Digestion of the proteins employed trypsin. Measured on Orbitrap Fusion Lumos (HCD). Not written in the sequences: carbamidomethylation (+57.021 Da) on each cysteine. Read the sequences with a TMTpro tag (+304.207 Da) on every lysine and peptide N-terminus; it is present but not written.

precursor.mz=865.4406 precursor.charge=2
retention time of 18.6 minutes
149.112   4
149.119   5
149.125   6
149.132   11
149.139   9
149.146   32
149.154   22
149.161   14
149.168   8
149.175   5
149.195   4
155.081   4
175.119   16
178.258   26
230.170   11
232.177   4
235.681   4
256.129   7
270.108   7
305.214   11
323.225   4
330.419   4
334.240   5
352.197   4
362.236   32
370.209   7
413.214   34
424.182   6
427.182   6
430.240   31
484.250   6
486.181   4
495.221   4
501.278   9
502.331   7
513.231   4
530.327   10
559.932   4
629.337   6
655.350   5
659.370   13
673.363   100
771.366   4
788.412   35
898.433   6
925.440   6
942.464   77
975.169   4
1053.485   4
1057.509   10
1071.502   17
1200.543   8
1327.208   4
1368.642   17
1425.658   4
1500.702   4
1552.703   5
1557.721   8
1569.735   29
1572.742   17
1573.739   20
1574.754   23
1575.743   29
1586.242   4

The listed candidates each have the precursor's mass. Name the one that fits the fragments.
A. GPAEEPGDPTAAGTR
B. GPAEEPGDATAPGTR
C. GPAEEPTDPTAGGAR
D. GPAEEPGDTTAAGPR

The peptide is GPAEEPGDATAPGTR (B).

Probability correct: 0.99
Fragment ions:
- 673.363: y7+
- 942.464: y10+
- 788.412: b5+
- 413.214: y4-NH3+
- 362.236: b1+
- 430.240: y4+
- 1368.642: y14+
- 1071.502: y11+
- 175.119: y1+
- 659.370: b4+
- 305.214: tag ion
- 530.327: b3+
- 1057.509: b8+
- 501.278: y5+
- 1200.543: y12+
- 270.108: internal PGD
- 502.331: a3+
- 256.129: internal PGT
- 484.250: y5-NH3+
- 925.440: y10-NH3+
- 427.182: internal PAEE
- 655.350: y7-H2O+
- 334.240: a1+
- 771.366: y8-NH3+
- 513.231: internal PGDATA
- 1053.485: y11-H2O+
- 155.081: internal PG